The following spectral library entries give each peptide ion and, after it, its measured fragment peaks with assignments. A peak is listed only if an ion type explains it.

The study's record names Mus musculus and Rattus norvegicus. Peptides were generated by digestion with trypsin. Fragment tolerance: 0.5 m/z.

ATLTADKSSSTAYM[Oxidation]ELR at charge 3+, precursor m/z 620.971
268.12  87 [b3-H2O]
364.23  182 [y5++]
417.16  140 [y3]
523.22  73 [b11-H2O++]
558.80  246 [b12-H2O++]
564.08  369 [y4 or y15+++]
567.79  142 [b12++]
640.35  92 [b13-H2O++]
701.35  75 [b7]
702.35  226 [y12++]
727.36  999 [y5]
737.86  368 [y13++]
787.36  90 [b15++]
788.41  581 [b8 or y14++]
798.44  246 [y6]
844.02  109 [b16++]
844.94  532 [y15++]
875.48  72 [b9]
899.51  69 [y7]
Certainty: 99%

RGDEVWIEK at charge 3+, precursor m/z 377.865
147.09  35 [y1]
159.07  119 [immonium W]
258.16  32 [y2-H2O]
276.16  82 [y2]
279.35  372 [b5++]
288.17  786 [y4++]
337.70  68 [y5++]
389.30  438 [y3]
428.83  81 [b7++]
451.51  146 [y7-NH3++]
458.28  919 [b4]
459.23  28 [b4 M+1]
493.32  48 [b8++]
557.34  807 [b5]
558.22  25 [b5 M+1]
575.37  999 [y4]
743.44  36 [b6]
Certainty: 99%

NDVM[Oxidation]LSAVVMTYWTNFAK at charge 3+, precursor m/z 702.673
329.24  132 [b3]
473.25  97 [b9++]
476.26  96 [b4]
479.23  279 [y4]
572.30  140 [b5-NH3 or y9-H2O++]
580.40  679 [y5]
589.39  240 [b5 or b11++]
661.99  634 [b12-H2O++]
747.47  108 [b7]
750.45  129 [y13-H2O++]
764.08  142 [b13++]
766.39  999 [y6]
767.39  325 [y6 M+1]
846.45  270 [b8]
847.44  135 [b8 M+1]
880.66  345 [y15-H2O++]
889.67  153 [y15++]
929.69  466 [y7]
945.41  656 [b9 or b16++]
980.84  101 [b17++]
1030.54  206 [y8]
1031.56  98 [y8 M+1]
1159.58  242 [b11-H2O]
1161.66  132 [y9]
1177.56  100 [b11]
Certainty: 99%